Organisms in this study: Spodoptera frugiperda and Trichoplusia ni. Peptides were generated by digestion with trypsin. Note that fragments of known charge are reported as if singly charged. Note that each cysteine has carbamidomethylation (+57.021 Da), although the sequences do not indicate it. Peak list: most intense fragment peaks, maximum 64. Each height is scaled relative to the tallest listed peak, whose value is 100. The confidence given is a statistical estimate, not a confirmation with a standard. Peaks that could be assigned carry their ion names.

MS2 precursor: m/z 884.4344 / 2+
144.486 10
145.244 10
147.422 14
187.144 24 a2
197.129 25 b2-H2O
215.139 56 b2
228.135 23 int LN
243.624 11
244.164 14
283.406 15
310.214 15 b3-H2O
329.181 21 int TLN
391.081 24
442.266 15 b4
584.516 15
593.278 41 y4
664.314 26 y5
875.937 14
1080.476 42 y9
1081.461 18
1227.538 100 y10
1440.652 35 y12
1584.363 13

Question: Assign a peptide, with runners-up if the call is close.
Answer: ITLNVFDETAAWMEK
Match confidence: secure, 99%